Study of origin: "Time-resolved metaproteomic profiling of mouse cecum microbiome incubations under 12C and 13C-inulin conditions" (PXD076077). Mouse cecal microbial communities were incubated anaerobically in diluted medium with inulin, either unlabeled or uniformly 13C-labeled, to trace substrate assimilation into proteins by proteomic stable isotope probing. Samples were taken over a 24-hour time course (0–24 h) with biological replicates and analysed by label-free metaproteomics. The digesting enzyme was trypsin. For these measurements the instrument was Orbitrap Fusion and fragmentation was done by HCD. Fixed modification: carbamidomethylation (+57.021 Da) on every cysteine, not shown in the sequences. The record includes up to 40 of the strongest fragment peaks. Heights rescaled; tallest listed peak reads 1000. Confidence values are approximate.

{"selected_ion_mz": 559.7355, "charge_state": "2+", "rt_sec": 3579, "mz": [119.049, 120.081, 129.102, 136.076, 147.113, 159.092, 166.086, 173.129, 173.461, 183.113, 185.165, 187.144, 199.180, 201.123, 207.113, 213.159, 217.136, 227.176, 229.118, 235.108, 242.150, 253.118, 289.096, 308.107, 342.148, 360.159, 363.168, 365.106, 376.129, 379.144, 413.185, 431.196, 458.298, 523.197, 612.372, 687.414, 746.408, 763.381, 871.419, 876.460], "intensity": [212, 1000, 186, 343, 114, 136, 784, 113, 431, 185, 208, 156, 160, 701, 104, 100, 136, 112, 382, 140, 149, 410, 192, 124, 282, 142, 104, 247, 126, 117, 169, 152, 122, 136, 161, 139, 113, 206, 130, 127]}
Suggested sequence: EVMAFCQSF
Match confidence: 99%
Lower-ranked matches: n/a
PTMs: only the fixed ones; Chemical formula: C49H71N11O15S2; Calculated mass: 1117.4573 Da; Peptide ends: one end was not made by the enzyme; Order taken from the database: E1-V2, F5-Q7
Labelled peaks: 166.086 -> y1, 253.118 -> y2, 229.118 -> b2, 360.159 -> b3, 431.196 -> b4, 235.108 -> y2-H2O, 363.168 -> y3-H2O, 523.197 -> y4-H2O, 342.148 -> b3-H2O, 413.185 -> b4-H2O, 201.123 -> a2, 289.096 -> int(CQ), 308.107 -> int(FC), 376.129 -> int(CQS), 379.144 -> int(AFC), 120.081 -> F immonium